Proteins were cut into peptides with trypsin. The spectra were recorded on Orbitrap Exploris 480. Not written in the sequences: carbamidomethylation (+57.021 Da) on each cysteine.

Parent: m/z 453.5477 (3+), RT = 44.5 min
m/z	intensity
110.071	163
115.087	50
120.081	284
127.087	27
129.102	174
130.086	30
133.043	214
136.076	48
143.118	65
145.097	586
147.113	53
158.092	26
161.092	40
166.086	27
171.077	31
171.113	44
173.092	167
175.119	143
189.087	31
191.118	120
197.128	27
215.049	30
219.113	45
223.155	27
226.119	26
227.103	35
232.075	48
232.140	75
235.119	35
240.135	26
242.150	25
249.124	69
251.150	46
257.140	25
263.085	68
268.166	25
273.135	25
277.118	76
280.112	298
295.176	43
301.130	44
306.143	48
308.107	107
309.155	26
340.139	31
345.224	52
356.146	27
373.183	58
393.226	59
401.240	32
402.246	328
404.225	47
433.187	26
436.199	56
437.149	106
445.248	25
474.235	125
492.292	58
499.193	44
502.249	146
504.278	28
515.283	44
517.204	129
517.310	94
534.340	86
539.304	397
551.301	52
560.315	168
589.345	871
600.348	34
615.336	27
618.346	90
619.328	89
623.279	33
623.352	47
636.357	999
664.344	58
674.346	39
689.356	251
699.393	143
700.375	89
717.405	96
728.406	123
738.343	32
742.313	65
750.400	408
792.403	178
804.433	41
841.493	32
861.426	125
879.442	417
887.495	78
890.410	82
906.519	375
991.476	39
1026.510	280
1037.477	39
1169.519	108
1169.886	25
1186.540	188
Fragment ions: 175.119 y1 +R, 232.140 y2 +G, 345.224 y3 +L, 402.246 y4 +G, 539.304 y5 +H, 636.357 y6 +P, 750.400 y7 +N, 879.442 y8 +E, 1026.510 y9 +F, 1186.540 y10 +C, 173.092 b2 +TA, 158.092 y1-NH3, 619.328 y6-NH3, 861.426 y8-H2O, 1169.519 y10-NH3, 499.193 b9-NH3^2+, 145.097 a2, 143.118 int(GL-CO), 171.113 int(GL), 232.075 int(AC), 235.119 int(PH), 249.124 int(FE-CO), 277.118 int(FE), 280.112 int(CF-CO), 308.107 int(CF), 437.149 int(CFE), 110.071 imm H, 120.081 imm F, 133.043 imm C(cam)
ID: TACFENPHGLGR
Confidence: secure, 99%
Not ruled out: none in contention
Elemental formula: C57H87N19O18S | Explained intensity: 52% | Backbone bonds with an ion: 10 of 11 | Measured neutral mass: 1357.621 Da | Termini: one end was not made by the enzyme | Residues the ladder does not order: T1-A2